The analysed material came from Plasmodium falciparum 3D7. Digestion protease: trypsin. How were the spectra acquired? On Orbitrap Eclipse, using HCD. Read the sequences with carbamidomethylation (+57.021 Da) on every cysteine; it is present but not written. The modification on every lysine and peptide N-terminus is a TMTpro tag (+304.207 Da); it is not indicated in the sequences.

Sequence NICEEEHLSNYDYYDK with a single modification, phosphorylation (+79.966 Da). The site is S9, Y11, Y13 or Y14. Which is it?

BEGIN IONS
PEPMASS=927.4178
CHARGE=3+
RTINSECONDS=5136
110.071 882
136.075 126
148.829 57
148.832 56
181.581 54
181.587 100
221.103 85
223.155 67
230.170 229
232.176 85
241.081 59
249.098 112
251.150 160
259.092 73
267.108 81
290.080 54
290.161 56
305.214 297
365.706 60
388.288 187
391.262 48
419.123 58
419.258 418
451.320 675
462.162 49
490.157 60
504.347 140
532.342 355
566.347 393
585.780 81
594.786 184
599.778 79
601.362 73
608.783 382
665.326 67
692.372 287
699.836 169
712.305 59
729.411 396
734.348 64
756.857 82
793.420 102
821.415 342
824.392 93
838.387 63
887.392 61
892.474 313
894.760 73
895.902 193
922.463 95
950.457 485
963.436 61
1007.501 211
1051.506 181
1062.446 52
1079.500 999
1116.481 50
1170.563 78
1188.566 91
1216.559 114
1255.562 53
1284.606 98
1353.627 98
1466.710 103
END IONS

The modification is placed on S9, which gives NICEEEHLS[Phospho]NYDYYDK. The modification must be on S9, not on Y11, to fit y6^2 at 585.780, y6 at 1170.563 and y7 at 1284.606. Ion(s) y4 at 892.474, y5 at 1007.501 and y7 at 1284.606: match for S9, no match for Y13. Checked against y3 at 729.411, y4 at 892.474 and y5 at 1007.501: S9 fits, no fit for Y14.

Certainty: 99%
Peak identities: 110.071 -> Imm-H; 136.075 -> Imm-Y; 223.155 -> internal HL-CO; 241.081 -> internal EE-H2O; 249.098 -> internal EH-H2O; 251.150 -> internal HL; 259.092 -> internal EE; 267.108 -> internal EH; 290.080 -> internal CE; 305.214 -> tag ion; 391.262 -> a1; 419.123 -> internal CEE; 419.258 -> b1; 451.320 -> y1; 504.347 -> a2; 532.342 -> b2; 566.347 -> y2; 585.780 -> y6^2; 599.778 -> b7-H2O^2; 608.783 -> b7^2; 665.326 -> b8^2; 692.372 -> b3; 699.836 -> b9-H3PO4^2; 729.411 -> y3; 756.857 -> b10-H3PO4^2; 793.420 -> a4; 821.415 -> b4; 838.387 -> b11-H3PO4^2; 892.474 -> y4; 894.760 -> parent-H3PO4^3; 895.902 -> b12-H3PO4^2; 922.463 -> a5; 950.457 -> b5; 1007.501 -> y5; 1051.506 -> a6; 1079.500 -> b6; 1116.481 -> b15-H3PO4^2; 1170.563 -> y6; 1188.566 -> a7; 1216.559 -> b7; 1284.606 -> y7; 1353.627 -> y8-H3PO4; 1466.710 -> y9-H3PO4